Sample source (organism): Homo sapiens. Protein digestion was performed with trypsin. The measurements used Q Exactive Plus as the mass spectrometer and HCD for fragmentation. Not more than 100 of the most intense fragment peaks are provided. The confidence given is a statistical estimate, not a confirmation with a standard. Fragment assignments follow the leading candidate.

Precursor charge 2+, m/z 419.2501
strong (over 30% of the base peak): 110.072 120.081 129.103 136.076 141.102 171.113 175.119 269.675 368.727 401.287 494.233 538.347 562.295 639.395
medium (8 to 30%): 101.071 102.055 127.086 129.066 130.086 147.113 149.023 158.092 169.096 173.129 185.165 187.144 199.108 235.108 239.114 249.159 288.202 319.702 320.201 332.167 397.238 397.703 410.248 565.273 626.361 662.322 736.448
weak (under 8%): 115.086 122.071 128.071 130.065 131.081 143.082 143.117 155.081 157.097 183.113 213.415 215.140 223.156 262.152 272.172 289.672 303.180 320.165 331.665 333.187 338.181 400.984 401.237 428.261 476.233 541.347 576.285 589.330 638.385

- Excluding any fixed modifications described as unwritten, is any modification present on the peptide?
  No.

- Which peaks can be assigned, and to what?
  175.119,y1 +R
288.202,y2 +I
401.287,y3 +L
538.347,y4 +H
269.675,y4++
639.395,y5 +T
320.201,y5++
736.448,y6 +P
368.727,y6++
199.108,b2 +TP
158.092,y1-NH3
171.113,a2
410.248,prec-H2O++
239.114,internal-TH
110.072,immonium H

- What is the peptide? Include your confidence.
  TPTHLIR (very strong, 99%)